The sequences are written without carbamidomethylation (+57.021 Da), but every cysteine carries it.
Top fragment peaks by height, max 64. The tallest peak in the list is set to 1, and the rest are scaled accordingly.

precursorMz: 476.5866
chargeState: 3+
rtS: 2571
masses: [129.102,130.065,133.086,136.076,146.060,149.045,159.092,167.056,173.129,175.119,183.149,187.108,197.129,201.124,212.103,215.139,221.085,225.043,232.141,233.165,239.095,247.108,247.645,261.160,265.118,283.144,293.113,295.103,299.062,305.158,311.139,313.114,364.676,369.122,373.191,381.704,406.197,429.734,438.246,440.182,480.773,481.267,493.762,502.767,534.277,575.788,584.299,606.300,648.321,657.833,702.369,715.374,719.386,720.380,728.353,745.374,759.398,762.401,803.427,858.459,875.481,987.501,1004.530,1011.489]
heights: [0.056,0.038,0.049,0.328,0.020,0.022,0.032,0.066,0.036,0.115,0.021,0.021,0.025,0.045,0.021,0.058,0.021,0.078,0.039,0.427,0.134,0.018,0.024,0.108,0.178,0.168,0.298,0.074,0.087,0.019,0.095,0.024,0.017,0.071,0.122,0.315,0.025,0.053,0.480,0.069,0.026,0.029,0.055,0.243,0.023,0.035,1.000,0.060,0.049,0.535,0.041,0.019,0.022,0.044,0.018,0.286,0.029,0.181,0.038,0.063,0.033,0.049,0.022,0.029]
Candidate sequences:
1. EYLFKVCARNK: 80%
Precursor neutral mass: 1426.738 Da
Interpreted peaks:
129.102  y1-H2O
136.076  imm Y
261.160  y2
265.118  a2
293.113  b2
406.197  b3
429.734  y7-NH3^2+
438.246  y7^2+
575.788  b9-NH3^2+
584.299  b9^2+
648.321  y5
858.459  y7-NH3
875.481  y7
1011.489  b8

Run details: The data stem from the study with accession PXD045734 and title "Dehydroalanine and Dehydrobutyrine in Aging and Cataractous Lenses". The biological material was derived from Homo sapiens. Digested with trypsin. Note that the data were acquired on Q Exactive with HCD fragmentation.